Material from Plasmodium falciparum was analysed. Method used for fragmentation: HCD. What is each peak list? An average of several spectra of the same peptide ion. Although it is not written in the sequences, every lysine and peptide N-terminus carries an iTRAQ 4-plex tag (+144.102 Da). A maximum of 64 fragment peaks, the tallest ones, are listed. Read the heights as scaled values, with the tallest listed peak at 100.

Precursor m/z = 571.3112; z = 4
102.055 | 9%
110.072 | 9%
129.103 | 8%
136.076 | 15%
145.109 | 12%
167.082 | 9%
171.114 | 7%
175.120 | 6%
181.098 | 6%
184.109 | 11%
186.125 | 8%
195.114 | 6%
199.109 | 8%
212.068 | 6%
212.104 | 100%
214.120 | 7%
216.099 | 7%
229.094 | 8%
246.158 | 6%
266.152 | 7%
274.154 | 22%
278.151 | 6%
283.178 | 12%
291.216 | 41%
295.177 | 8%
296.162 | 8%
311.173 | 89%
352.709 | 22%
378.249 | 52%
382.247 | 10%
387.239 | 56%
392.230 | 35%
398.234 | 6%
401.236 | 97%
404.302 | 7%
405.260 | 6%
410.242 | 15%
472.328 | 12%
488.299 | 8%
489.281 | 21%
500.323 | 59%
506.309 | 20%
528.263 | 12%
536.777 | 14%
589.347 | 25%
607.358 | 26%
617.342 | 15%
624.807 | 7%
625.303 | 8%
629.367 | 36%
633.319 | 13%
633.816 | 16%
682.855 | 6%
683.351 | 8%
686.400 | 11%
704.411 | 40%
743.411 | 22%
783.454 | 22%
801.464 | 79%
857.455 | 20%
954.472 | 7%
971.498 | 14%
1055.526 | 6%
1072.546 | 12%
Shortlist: {"ELIENNNTPNVVPPTQSK": "firm, 99%"}
PTMs: only the fixed ones
Monoisotopic mass: 2281.2158 Da
Intensity explained: 84%
Backbone bonds with an ion: 14 of 17
Protein: Merozoite surface protein 9 (MSP9, Q8I5D2)
Position in protein: 507-524
Organism: Plasmodium falciparum
Order not fixed by the main ion series: P9-V12
Peak labels: 291.216 = y1, 378.249 = y2, 506.309 = y3, 607.358 = y4, 704.411 = y5, 352.709 = y5 2+, 801.464 = y6, 401.236 = y6 2+, 274.154 = b1, 387.239 = b2, 500.323 = b3, 629.367 = b4, 743.411 = b5, 857.455 = b6, 971.498 = b7, 1072.546 = b8, 488.299 = y3-H2O, 489.281 = y3-NH3, 589.347 = y4-H2O, 295.177 = y4-H2O 2+, 686.400 = y5-H2O, 783.454 = y6-H2O, 392.230 = y6-H2O 2+, 954.472 = b7-NH3, 1055.526 = b8-NH3, 246.158 = a1, 472.328 = a3, 171.114 = internal-TP-CO, 181.098 = internal-TP-H2O, 184.109 = internal-PN-CO, 186.125 = internal-NV-CO, 195.114 = internal-PP, 199.109 = internal-TP, 212.104 = internal-PN, 214.120 = internal-NV, 216.099 = internal-NT, 229.094 = internal-NN, 278.151 = internal-PPT-H2O, 296.162 = internal-PPT, 311.173 = internal-PNV, 410.242 = internal-PNVV, 102.055 = Imm-E, 145.109 = intact tag